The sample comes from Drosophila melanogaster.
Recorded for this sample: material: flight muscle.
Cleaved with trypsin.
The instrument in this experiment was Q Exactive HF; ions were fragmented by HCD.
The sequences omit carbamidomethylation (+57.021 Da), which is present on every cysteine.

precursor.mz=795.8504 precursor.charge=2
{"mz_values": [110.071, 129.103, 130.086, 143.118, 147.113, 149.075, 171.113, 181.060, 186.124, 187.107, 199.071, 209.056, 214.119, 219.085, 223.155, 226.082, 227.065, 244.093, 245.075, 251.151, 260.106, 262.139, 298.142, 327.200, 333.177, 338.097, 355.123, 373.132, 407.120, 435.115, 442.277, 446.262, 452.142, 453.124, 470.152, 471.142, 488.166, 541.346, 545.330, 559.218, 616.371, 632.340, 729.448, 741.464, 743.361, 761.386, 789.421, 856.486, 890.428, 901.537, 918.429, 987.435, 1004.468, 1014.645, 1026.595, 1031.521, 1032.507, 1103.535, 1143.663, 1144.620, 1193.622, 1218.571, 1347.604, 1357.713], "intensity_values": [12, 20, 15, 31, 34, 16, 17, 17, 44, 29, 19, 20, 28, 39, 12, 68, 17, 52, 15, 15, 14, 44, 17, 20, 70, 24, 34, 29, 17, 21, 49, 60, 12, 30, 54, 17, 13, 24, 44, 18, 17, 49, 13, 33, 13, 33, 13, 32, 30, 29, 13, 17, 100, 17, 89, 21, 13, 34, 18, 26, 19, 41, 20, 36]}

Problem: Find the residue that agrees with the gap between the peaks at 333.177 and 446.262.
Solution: Peak-to-peak difference 113.085; matches leucine or isoleucine (L/I), residue mass 113.084.

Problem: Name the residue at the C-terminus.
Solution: Residue: lysine (K).

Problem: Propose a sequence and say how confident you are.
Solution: ENEDVNEEWLADK [almost certain]

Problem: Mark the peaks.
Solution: y1 at 147.113 | y2 at 262.139 | y3 at 333.177 | y4 at 446.262 | y5 at 632.340 | y6 at 761.386 | y7 at 890.428 | y8 at 1004.468 | y9 at 1103.535 | y10 at 1218.571 | y11 at 1347.604 | b2 at 244.093 | b3 at 373.132 | b4 at 488.166 | y1-H2O at 129.103 | y1-NH3 at 130.086 | y8-NH3 at 987.435 | b2-H2O at 226.082 | b2-NH3 at 227.065 | b3-H2O at 355.123 | b4-H2O at 470.152 | int(VN-CO) at 186.124 | int(VN) at 214.119 | int(ED) at 245.075 | int(NEEW) at 559.218

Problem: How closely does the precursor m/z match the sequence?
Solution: From the calculated m/z, 795.8495, an error of +1.1 ppm follows.

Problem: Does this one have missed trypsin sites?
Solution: It has none.

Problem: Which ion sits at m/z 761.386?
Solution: For m/z 761.386, the assignment is y6: the last 6 residues (EWLADK), charge 1+.